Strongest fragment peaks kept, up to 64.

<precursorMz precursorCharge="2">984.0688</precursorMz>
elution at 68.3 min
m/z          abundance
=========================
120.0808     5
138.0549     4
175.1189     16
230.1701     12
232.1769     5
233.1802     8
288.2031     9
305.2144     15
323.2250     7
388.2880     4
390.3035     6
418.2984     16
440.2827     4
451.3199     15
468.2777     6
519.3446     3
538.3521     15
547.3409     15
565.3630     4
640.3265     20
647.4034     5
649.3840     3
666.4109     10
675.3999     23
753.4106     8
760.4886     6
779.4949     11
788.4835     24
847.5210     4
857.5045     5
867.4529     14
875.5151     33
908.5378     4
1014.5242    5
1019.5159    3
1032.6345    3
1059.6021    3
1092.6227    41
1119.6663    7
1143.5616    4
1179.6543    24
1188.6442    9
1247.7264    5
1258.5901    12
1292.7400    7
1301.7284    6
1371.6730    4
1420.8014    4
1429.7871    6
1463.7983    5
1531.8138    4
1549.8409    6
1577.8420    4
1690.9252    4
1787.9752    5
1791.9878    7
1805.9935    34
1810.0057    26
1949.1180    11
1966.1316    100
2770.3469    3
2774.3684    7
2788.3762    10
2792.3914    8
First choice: [TMTpro]-LEQLSPSELQSK[TMTpro]
Probability correct: 0.99
Other candidates: none
Formula: C74[13C]14H149N17[15N]4O28; Mass error: -0.1 ppm; Bond coverage: 10 of 11; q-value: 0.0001; Observed mass: 1966.123 Da; Order not shown by the fragments: P6-S7
Fragment matches:
305.2144	cleaved tag
390.3035	a1
418.2984	b1
451.3199	y1
519.3446	a2
538.3521	y2
547.3409	b2
647.4034	a3
649.3840	y3-NH3
666.4109	y3
675.3999	b3
760.4886	a4
779.4949	y4
788.4835	b4
847.5210	a5
857.5045	b5-H2O
875.5151	b5
908.5378	y5
1059.6021	b7
1092.6227	y7
1179.6543	y8
1188.6442	b8
1292.7400	y9
1301.7284	b9
1420.8014	y10
1429.7871	b10
1549.8409	y11

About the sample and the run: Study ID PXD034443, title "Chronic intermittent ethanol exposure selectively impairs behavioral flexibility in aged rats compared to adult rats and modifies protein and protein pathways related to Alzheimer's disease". Taxon: Rattus norvegicus. Conditions of this sample: material: hippocampus; time: aged (70 weeks old at start); tmt mix: ethanol gavage and water gavage rats; fraction: 3. Enzyme: trypsin. The experiment used Q Exactive HF as its mass spectrometer.